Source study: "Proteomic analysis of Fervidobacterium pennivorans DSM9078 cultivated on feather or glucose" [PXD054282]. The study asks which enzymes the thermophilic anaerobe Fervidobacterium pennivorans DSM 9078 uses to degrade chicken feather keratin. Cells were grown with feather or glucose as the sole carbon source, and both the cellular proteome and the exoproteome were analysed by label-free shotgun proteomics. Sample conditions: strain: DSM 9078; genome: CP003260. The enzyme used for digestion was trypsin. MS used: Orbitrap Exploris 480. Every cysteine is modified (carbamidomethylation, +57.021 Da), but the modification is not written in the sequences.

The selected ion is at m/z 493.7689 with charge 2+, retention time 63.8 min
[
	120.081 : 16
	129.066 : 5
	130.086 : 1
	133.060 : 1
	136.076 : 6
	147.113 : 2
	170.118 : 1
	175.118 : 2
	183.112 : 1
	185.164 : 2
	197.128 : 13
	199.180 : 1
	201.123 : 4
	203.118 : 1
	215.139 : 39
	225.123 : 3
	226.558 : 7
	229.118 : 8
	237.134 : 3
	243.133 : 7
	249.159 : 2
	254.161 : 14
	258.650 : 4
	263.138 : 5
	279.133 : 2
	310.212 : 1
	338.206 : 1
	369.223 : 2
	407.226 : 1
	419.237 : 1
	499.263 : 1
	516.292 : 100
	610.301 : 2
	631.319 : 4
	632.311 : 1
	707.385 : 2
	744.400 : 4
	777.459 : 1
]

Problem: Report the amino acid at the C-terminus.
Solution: F, phenylalanine.

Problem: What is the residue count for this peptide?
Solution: Residue count: 8.

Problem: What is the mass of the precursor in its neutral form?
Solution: 985.523 Da; that is (m/z − 1.00728) times 2.

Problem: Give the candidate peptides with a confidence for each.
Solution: EIIDPRPF (near certain)

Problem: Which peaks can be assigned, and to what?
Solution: 263.138 (y2+); 419.237 (y3+); 516.292 (y4+); 258.650 (y4++); 631.319 (y5+); 744.400 (y6+); 243.133 (b2+); 499.263 (y4-NH3+); 225.123 (b2-H2O+); 338.206 (b3-H2O+); 215.139 (a2+); 201.123 (int. ID-CO); 229.118 (int. ID); 254.161 (int. PR); 120.081 (immonium F)

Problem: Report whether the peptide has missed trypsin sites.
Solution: No.

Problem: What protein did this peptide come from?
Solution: GTPase (Ferpe_0985, H9UC52), residues 348 to 355.

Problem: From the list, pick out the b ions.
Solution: b2.

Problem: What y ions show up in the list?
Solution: y2, y3, y4, y5 and y6.